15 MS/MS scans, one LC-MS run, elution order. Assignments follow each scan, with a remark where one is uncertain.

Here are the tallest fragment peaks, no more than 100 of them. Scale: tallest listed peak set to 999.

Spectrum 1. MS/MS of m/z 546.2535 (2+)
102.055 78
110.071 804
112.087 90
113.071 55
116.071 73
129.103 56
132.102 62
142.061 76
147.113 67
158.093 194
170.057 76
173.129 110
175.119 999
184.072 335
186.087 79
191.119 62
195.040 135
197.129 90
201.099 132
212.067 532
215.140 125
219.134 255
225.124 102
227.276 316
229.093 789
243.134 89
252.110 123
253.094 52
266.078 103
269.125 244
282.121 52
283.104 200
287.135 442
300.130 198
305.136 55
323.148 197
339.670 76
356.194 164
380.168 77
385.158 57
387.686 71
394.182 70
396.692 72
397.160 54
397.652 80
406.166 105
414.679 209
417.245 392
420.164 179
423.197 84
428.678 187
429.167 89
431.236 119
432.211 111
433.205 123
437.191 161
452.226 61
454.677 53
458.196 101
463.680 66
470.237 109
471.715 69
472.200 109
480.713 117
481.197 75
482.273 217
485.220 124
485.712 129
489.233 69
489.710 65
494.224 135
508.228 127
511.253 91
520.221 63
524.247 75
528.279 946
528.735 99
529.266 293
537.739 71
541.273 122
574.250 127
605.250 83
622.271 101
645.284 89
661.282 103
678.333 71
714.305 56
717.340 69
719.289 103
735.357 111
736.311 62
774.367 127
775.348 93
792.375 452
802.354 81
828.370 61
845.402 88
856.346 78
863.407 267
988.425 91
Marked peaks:
132.10 y1
219.13 y2
356.19 y3
470.24 y4
541.27 y5
678.33 y6
339.67 y6^2
735.36 y7
792.38 y8
396.69 y8^2
863.41 y9
432.21 y9^2
489.23 y10^2
229.09 b2
300.13 b3
622.27 b7
736.31 b8
437.19 b9^2
452.23 y4-18
524.25 y5-17
717.34 y7-18
774.37 y8-18
775.35 y8-17
387.69 y8-18^2
845.40 y9-18
212.07 b2-17
282.12 b3-18
283.10 b3-17
605.25 b7-17
719.29 b8-17
856.35 b9-17
428.68 b9-17^2
201.10 a2
537.74 p-17^2
158.09 NA-28 internal
186.09 NA internal
252.11 NH internal
323.15 HAN internal
380.17 GHAN internal
110.07 Imm-H
Proposed peptides: {"NNAGGHANHSL": 0.99}
Theoretical neutral mass: 1090.4904 Da
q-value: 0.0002

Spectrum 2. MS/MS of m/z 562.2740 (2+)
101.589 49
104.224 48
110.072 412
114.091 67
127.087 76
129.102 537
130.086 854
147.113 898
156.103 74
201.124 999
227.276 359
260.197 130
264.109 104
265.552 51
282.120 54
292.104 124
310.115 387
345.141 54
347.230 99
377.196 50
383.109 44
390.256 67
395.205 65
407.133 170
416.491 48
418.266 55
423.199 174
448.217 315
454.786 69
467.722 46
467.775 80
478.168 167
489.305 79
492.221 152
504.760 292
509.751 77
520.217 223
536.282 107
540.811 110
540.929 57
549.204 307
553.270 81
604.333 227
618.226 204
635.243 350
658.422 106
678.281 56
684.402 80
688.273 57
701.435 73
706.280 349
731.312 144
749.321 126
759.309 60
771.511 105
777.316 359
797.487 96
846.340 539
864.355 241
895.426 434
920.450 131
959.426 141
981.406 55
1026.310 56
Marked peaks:
147.11 y1
260.20 y2
347.23 y3
418.27 y4
489.31 y5
604.33 y6
895.43 y9
448.22 y9^2
504.76 y10^2
520.22 b5
635.24 b6
706.28 b7
777.32 b8
864.36 b9
129.10 y1-18
130.09 y1-17
688.27 b7-18
759.31 b8-18
846.34 b9-18
959.43 b10-18
201.12 a2
492.22 a5
678.28 a7
749.32 a8
553.27 p-18^2
292.10 D[Dehydrated]GH internal
310.12 GHD internal
345.14 DAAS internal
407.13 D[Dehydrated]GHD internal
110.07 Imm-H
Proposed peptides: {"DID[Dehydrated]GHDAASIK": 0.85}
Theoretical neutral mass: 1122.5306 Da
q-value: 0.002

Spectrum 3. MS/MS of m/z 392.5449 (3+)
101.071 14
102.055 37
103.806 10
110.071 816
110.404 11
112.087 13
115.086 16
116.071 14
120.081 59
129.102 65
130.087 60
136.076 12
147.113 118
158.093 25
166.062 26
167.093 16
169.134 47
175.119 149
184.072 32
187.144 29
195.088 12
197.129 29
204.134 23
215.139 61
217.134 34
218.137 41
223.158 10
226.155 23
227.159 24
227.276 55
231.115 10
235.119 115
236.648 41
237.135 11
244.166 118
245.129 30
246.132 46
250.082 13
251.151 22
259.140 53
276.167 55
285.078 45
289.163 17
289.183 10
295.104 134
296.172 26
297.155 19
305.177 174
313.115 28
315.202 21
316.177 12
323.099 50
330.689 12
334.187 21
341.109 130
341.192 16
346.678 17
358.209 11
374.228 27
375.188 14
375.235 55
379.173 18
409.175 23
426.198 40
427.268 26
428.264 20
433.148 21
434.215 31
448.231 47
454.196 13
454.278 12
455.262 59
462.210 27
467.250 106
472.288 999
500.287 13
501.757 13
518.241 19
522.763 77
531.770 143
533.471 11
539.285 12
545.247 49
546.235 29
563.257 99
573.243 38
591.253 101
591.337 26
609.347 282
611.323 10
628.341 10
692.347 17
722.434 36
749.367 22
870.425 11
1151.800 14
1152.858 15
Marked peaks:
175.12 y1
276.17 y2
375.24 y3
472.29 y4
236.65 y4^2
609.35 y5
305.18 y5^2
722.43 y6
467.25 y9^2
531.77 y10^2
454.20 b5
158.09 y1-17
259.14 y2-17
358.21 y3-17
454.28 y4-18
455.26 y4-17
591.34 y5-18
296.17 y5-18^2
522.76 y10-18^2
215.14 a2
426.20 a5
169.13 PV-28 internal
197.13 PV internal
223.16 LH-28 internal
235.12 HP internal
251.15 LH internal
334.19 HPV internal
341.11 EN[Ammonia-loss]GG internal
102.06 Imm-E
110.07 Imm-H
112.09 Imm-R-17
Proposed peptides: {"IEN[Ammonia-loss]GGLHPVTR": 0.70}

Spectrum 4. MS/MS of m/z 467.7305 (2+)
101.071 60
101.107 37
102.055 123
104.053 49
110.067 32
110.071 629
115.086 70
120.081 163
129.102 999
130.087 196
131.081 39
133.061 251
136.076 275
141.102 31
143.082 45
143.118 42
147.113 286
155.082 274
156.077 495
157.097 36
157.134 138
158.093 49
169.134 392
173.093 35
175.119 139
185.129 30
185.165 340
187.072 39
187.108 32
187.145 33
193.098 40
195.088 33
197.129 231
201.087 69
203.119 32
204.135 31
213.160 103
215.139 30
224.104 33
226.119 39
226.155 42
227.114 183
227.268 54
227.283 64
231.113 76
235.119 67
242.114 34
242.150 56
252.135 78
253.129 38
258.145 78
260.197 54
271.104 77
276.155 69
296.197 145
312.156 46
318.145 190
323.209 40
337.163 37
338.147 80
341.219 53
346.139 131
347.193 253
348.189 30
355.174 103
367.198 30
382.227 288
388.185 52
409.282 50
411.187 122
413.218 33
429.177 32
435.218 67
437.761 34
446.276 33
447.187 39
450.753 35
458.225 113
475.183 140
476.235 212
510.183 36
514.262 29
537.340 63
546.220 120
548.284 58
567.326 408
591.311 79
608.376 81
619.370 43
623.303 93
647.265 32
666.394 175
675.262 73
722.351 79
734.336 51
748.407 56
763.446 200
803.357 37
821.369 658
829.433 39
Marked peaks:
147.11 y1
276.16 y2
347.19 y3
476.24 y4
623.30 y5
821.37 y7
411.19 y7^2
312.16 b3
129.10 y1-18
130.09 y1-17
258.15 y2-18
458.23 y4-18
803.36 y7-18
193.10 b2-18
346.14 D[Dehydrated]TF internal
475.18 D[Dehydrated]TFE internal
101.11 Imm-K
102.06 Imm-E
120.08 Imm-F
Proposed peptides: {"LD[Dehydrated]TFEAEK": 0.50, "LDT[Dehydrated]FEAEK": 0.35}

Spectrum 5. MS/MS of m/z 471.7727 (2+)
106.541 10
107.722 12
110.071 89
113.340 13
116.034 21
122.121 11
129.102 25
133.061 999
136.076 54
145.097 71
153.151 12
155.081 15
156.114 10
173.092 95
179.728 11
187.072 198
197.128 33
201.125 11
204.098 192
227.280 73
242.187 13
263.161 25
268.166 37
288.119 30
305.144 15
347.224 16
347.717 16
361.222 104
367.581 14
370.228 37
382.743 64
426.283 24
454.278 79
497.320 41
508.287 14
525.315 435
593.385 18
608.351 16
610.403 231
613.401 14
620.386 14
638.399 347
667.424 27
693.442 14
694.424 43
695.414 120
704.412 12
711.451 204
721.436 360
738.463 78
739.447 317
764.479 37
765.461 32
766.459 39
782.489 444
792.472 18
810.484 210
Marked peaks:
133.06 y1
204.10 y2
305.14 y3
454.28 b4
525.32 b5
263.16 b5^2
638.40 b6
739.45 b7
370.23 b7^2
810.48 b8
116.03 y1-17
187.07 y2-17
288.12 y3-17
508.29 b5-17
620.39 b6-18
721.44 b7-18
361.22 b7-18^2
792.47 b8-18
426.28 a4
497.32 a5
610.40 a6
711.45 a7
782.49 a8
145.10 TA-28 internal
155.08 TA-18 internal
173.09 TA internal
201.13 SL internal
Proposed peptides: {"RPSLALTAN": 0.99}
Theoretical neutral mass: 941.5294 Da
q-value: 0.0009

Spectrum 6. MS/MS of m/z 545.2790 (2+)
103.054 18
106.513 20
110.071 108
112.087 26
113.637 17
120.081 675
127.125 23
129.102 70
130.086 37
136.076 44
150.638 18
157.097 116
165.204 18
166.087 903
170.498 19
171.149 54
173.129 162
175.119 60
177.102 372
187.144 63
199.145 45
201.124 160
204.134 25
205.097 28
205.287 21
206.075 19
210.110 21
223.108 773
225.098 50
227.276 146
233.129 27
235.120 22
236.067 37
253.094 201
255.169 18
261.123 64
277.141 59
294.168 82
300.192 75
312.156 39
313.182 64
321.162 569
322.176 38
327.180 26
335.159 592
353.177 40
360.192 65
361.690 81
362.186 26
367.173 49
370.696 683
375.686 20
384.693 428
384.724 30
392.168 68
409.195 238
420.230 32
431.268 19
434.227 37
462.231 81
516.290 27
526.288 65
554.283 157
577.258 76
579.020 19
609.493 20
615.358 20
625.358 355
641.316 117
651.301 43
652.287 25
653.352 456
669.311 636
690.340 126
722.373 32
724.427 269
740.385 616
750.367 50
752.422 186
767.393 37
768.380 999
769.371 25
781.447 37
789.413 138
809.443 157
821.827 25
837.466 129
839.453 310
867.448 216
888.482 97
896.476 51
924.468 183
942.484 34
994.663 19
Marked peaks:
166.09 y1
223.11 y2
322.18 y3
837.47 y7
253.09 b2
409.20 b3
669.31 b5
335.16 b5^2
768.38 b6
384.69 b6^2
867.45 b7
434.23 b7^2
924.47 b8
205.10 y2-18
392.17 b3-17
651.30 b5-18
652.29 b5-17
750.37 b6-18
375.69 b6-18^2
225.10 a2
641.32 a5
740.39 a6
839.45 a7
896.48 a8
129.10 VG-28 internal
157.10 VG internal
171.15 VV-28 internal
199.15 VV internal
233.13 PY-28 internal
261.12 PY internal
294.17 HR internal
360.19 PYV internal
516.29 RPYV internal
554.28 HRPY internal
110.07 Imm-H
112.09 Imm-R-17
120.08 Imm-F
136.08 Imm-Y
Proposed peptides: {"DHRPYVVGF": 0.99}
Theoretical neutral mass: 1088.5403 Da
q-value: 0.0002

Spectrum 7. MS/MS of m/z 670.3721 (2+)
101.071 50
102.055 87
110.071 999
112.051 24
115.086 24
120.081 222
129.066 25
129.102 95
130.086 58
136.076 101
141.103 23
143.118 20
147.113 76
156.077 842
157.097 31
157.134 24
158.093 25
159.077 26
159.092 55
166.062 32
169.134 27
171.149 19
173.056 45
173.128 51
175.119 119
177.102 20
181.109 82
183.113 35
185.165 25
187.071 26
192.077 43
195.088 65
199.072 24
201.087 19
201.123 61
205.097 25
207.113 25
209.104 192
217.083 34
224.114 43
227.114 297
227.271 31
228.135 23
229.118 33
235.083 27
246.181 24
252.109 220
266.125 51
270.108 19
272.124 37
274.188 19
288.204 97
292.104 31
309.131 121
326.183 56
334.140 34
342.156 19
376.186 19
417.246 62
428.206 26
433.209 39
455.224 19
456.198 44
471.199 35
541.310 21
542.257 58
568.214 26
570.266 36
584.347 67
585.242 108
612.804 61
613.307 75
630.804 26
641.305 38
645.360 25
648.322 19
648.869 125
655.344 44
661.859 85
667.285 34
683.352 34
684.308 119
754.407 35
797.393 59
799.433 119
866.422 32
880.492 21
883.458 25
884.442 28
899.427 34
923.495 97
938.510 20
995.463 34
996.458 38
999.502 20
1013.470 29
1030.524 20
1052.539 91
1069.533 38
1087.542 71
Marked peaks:
175.12 y1
288.20 y2
417.25 y3
799.43 y7
584.35 y10^2
173.06 b1
272.12 b2
541.31 b4
923.50 b8
1052.54 b9
158.09 y1-17
938.51 y8-17
661.86 p-17^2
102.06 Imm-E
Proposed peptides: {"[Carbamyl]-EVLRPVADELR": 0.35}

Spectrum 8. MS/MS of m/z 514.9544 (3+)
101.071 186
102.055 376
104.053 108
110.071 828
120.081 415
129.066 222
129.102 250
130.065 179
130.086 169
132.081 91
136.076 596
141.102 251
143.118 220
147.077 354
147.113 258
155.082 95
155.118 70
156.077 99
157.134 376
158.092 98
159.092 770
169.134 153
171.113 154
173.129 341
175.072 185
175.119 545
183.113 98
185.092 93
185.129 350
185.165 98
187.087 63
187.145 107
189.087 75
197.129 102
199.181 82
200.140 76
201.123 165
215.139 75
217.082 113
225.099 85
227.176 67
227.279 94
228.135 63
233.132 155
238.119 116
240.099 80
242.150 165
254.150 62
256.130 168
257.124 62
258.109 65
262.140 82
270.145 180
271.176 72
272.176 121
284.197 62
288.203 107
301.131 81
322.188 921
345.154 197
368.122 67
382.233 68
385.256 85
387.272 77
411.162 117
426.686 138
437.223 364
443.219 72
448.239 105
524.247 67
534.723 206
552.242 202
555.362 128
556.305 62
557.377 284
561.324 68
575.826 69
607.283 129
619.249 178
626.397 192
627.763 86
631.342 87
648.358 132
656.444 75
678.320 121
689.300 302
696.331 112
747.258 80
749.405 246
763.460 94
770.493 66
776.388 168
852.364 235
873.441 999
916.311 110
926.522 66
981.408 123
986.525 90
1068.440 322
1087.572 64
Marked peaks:
175.12 y1
443.22 y3
556.31 y4
776.39 y6
873.44 y7
437.22 y7^2
986.53 y8
1087.57 y9
185.13 b2
284.20 b3
158.09 y1-17
270.15 y4-17^2
157.13 a2
242.15 AVA internal
104.05 Imm-M
110.07 Imm-H
136.08 Imm-Y
Proposed peptides: {"LAVATTLPGYLHMR": 0.99}
Theoretical neutral mass: 1541.8388 Da
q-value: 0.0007

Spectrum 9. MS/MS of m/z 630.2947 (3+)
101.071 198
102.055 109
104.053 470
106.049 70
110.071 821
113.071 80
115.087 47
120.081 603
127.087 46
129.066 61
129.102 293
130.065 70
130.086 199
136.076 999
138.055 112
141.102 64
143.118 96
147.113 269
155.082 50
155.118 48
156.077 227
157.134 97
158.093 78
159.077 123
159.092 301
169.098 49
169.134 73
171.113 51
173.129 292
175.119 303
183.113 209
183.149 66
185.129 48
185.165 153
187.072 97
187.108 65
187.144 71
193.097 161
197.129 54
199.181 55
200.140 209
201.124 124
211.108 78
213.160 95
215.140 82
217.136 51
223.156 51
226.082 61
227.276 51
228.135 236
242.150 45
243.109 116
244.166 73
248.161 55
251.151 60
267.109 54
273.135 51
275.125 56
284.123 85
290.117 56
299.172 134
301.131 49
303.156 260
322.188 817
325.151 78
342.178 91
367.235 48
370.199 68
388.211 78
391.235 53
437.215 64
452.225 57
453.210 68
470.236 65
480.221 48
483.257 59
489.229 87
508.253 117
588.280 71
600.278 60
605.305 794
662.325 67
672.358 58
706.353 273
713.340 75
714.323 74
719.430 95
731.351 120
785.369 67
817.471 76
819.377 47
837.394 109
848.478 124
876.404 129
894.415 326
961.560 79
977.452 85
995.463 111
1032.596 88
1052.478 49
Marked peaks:
175.12 y1
322.19 y2
437.22 y3
508.25 y4
605.31 y5
303.16 y5^2
706.35 y6
837.39 y7
228.14 b2
342.18 b3
470.24 b4
731.35 b7
894.42 b8
995.46 b9
1052.48 b10
158.09 y1-17
588.28 y5-17
819.38 y7-18
489.23 y9-18^2
211.11 b2-17
325.15 b3-17
452.23 b4-18
453.21 b4-17
600.28 b5-17
713.34 b7-18
714.32 b7-17
876.40 b8-18
977.45 b9-18
101.07 a1
200.14 a2
141.10 PA-28 internal
159.08 TG internal
169.10 PA internal
187.07 AD internal
243.11 NQ internal
284.12 PAD internal
290.12 TGM internal
104.05 Imm-M
120.08 Imm-F
136.08 Imm-Y
Proposed peptides: {"QVNQFGGYTGMTPADFR": 0.99}
Theoretical neutral mass: 1887.8574 Da
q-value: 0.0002

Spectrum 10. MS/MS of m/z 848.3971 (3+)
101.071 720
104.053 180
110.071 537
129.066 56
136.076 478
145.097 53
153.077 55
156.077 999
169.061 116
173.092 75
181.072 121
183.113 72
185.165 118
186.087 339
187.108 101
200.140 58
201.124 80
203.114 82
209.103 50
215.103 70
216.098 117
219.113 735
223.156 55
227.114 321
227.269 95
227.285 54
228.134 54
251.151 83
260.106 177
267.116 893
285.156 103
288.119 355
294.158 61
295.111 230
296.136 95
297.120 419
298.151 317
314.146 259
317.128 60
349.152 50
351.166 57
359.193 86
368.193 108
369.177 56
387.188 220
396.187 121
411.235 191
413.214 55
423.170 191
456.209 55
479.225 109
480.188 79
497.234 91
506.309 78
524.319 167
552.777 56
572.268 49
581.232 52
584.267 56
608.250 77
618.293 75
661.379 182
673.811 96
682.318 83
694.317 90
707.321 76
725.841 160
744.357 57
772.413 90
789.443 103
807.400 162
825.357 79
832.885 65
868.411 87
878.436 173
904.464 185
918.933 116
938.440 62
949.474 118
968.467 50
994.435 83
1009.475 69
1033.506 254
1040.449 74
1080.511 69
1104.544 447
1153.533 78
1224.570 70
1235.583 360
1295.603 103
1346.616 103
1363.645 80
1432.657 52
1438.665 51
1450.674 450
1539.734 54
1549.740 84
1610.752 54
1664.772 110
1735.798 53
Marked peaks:
156.08 y1
227.11 y2
298.15 y3
411.24 y4
524.32 y5
661.38 y6
789.44 y7
904.46 y8
1033.51 y9
1104.54 y10
552.78 y10^2
1235.58 y11
618.29 y11^2
1363.65 y12
1450.67 y13
725.84 y13^2
1549.74 y14
1664.77 y15
832.89 y15^2
1735.80 y16
868.41 y16^2
918.93 y17^2
968.47 y18^2
295.11 b2
423.17 b3
480.19 b4
608.25 b5
707.32 b6
994.44 b9
209.10 y2-18
772.41 y7-17
1346.62 y12-17
673.81 y12-17^2
1432.66 y13-18
267.12 a2
145.10 TA-28 internal
173.09 TA internal
183.11 VT-18 internal
186.09 QG internal
187.11 VS internal
200.14 QV-28 internal
201.12 VT internal
215.10 DV internal
216.10 SQ internal
223.16 HL-28 internal
228.13 QV internal
251.15 HL internal
260.11 MQ internal
285.16 GQV internal
288.12 TAD internal
314.15 QGQ internal
317.13 MQG internal
387.19 VTAD internal
413.21 QGQV internal
101.07 Imm-Q
104.05 Imm-M
110.07 Imm-H
136.08 Imm-Y
Proposed peptides: {"YMQGQVTADVSQMAEDQHLLAAH": 0.99}
Theoretical neutral mass: 2542.1581 Da
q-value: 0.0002

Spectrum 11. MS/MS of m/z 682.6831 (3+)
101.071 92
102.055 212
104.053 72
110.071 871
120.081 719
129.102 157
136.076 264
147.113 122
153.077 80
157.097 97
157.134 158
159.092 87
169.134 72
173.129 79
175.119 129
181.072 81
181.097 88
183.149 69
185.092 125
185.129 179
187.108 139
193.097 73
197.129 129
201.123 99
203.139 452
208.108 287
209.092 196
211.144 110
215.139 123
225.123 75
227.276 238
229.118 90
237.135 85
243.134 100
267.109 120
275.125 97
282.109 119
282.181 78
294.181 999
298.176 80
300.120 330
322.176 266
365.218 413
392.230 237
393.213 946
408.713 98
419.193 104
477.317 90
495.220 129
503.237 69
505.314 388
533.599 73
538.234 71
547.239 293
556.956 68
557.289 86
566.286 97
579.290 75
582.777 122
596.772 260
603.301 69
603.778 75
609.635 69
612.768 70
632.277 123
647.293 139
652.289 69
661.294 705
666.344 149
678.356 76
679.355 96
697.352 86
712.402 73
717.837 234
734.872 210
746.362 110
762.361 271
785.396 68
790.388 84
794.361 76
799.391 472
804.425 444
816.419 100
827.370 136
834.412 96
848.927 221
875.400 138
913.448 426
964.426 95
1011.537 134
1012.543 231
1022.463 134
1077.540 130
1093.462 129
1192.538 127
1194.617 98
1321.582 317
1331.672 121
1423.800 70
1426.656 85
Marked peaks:
203.14 y2
697.35 y6
834.41 y7
1077.54 y10
1426.66 y13
762.36 y14^2
185.13 y2-18
208.11 b2-18
209.09 b2-17
322.18 b3-17
392.23 b4-18
393.21 b4-17
505.31 b5-18
804.43 b8-18
1194.62 b12-18
1331.67 b13-18
666.34 b13-18^2
734.87 b14-18^2
799.39 b15-18^2
848.93 b16-18^2
913.45 b17-18^2
101.07 a1
282.11 PSD-18 internal
282.18 PLA internal
298.18 IPS internal
300.12 PSD internal
495.22 HEVE internal
503.24 VHHE internal
102.06 Imm-E
110.07 Imm-H
120.08 Imm-F
Proposed peptides: {"QPLAIPSDFGSVHHEVELA": 0.90}
Theoretical neutral mass: 2045.0218 Da
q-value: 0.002

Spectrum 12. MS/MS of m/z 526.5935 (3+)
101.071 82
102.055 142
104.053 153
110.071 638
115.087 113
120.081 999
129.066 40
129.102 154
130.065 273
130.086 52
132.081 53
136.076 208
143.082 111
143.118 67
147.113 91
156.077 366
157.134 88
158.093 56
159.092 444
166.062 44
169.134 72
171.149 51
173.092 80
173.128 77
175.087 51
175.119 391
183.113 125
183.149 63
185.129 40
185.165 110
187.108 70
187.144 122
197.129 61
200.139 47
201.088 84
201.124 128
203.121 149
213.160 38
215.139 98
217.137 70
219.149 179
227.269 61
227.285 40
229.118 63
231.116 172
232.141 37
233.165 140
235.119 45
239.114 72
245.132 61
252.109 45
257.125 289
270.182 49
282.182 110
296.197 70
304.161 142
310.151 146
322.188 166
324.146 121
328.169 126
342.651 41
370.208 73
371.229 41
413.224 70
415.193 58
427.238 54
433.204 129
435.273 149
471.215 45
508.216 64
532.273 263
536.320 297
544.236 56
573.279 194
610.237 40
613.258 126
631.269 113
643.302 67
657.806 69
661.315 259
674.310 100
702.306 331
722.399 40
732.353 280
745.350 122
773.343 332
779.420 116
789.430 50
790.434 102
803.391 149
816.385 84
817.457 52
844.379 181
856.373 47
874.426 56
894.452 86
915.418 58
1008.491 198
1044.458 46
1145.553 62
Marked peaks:
175.12 y1
322.19 y2
435.27 y3
536.32 y4
722.40 y5
779.42 y6
894.45 y7
1008.49 y8
1145.55 y9
573.28 y9^2
856.37 b7
158.09 y1-17
657.81 y10-17^2
219.15 a2
471.22 FWH internal
110.07 Imm-H
120.08 Imm-F
159.09 Imm-W
Proposed peptides: {"VFWHNDGWTIFR": 0.99}
Theoretical neutral mass: 1576.7575 Da
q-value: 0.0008

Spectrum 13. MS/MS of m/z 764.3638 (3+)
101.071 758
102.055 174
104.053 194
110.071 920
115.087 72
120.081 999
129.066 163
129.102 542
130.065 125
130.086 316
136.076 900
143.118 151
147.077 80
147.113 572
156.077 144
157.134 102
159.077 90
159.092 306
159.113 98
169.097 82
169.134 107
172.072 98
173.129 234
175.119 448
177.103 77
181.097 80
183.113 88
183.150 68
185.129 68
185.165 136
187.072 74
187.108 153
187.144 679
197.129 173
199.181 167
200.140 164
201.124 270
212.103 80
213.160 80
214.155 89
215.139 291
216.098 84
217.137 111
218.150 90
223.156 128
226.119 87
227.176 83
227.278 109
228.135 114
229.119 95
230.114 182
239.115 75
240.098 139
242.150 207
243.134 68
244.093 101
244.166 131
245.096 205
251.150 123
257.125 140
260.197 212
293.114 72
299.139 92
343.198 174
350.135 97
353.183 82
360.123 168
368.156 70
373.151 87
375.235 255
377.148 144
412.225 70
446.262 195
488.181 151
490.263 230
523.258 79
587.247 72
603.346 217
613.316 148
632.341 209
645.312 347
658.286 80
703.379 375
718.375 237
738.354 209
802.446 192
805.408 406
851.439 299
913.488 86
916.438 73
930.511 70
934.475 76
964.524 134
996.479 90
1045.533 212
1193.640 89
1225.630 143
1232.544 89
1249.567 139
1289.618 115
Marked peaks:
147.11 y1
260.20 y2
446.26 y4
632.34 y5
703.38 y6
802.45 y7
930.51 y8
1045.53 y9
1289.62 y11
645.31 y11^2
215.14 b2
343.20 b3
129.10 y1-18
130.09 y1-17
913.49 y8-17
1225.63 y11-64
613.32 y11-64^2
738.35 y13-18^2
197.13 b2-18
187.14 a2
350.14 YEG internal
360.12 PM[Oxidation]D internal
373.15 WGE internal
488.18 PM[Oxidation]DQ internal
587.25 PM[Oxidation]DQV internal
658.29 PM[Oxidation]DQVA internal
101.07 Imm-Q
102.06 Imm-E
104.05 Imm-M
120.08 Imm-F
136.08 Imm-Y
159.09 Imm-W
Proposed peptides: {"TLQYYEGFPM[Oxidation]DQVAWGEIK": 0.99}
Theoretical neutral mass: 2290.0616 Da
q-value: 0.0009

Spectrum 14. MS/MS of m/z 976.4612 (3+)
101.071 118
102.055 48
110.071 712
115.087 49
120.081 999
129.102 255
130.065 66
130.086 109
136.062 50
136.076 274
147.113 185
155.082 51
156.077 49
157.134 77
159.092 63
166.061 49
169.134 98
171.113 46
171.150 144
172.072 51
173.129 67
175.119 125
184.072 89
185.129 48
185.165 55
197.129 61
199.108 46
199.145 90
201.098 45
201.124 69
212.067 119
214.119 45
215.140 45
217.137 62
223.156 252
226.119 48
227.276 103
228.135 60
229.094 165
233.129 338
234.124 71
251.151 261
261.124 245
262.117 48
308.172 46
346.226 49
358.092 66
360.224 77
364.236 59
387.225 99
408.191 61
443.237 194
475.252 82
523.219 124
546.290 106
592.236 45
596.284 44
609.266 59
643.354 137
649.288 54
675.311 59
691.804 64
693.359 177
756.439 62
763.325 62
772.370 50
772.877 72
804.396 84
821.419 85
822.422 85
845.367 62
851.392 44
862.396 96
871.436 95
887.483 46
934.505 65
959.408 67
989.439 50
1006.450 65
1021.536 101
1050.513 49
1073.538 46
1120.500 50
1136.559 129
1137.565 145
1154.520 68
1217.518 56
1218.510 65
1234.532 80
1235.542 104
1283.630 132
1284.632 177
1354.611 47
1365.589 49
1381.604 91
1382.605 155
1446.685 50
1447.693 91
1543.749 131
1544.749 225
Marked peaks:
147.11 y1
360.22 y3
475.25 y4
546.29 y5
693.36 y6
821.42 y7
934.51 y8
1021.54 y9
1136.56 y10
1283.63 y11
1446.69 y12
1543.75 y13
772.37 y13^2
229.09 b2
649.29 b5
763.33 b6
862.40 b7
1120.50 b10
1234.53 b11
1381.60 b12
129.10 y1-18
130.09 y1-17
804.40 y7-17
212.07 b2-17
845.37 b7-17
959.41 b8-17
1217.52 b11-17
609.27 b11-17^2
201.10 a2
172.07 NG internal
173.13 SL-28 internal
201.12 SL internal
214.12 NV internal
233.13 PY-28 internal
234.12 NF-28 internal
261.12 PY internal
262.12 NF internal
408.19 FPY internal
523.22 PYFD internal
101.07 Imm-Q
110.07 Imm-H
120.08 Imm-F
136.08 Imm-Y
159.09 Imm-W
772.88 y13^2 13C
822.42 y7 13C
1137.57 y10 13C
1235.54 b11 13C
1284.63 y11 13C
1382.61 b12 13C
1447.69 y12 13C
1544.75 y13 13C
Proposed peptides: {"NNPWHNVNGSNFPYFDSLQFADNVK selected as M+3": 0.95}
Theoretical neutral mass: 2923.3314 Da

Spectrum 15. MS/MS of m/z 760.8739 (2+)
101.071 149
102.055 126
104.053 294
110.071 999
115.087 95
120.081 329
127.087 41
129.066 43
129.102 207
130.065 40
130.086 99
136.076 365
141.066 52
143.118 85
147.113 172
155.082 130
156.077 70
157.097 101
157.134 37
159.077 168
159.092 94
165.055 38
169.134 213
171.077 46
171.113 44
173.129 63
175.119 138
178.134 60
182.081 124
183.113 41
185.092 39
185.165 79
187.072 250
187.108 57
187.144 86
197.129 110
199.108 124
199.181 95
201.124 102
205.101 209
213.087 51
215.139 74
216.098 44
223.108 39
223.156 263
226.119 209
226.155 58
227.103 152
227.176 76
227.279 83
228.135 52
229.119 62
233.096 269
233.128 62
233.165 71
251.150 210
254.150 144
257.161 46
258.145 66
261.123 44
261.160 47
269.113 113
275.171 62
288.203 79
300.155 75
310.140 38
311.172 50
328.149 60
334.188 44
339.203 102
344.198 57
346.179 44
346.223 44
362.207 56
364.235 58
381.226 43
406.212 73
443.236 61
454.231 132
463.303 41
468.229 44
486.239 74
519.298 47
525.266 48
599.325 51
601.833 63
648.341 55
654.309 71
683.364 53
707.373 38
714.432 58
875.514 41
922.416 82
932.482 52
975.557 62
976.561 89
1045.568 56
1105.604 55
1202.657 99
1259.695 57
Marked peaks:
182.08 y1
269.11 y2
922.42 y8
233.10 b2
346.18 b3
443.24 b4
599.33 b6
205.10 a2
101.07 Imm-Q
102.06 Imm-E
104.05 Imm-M
136.08 Imm-Y
Proposed peptides: {"TMIPGVPQIDAESY": 0.60}

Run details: Proteolytic enzyme: trypsin. Fragmentation mode: HCD.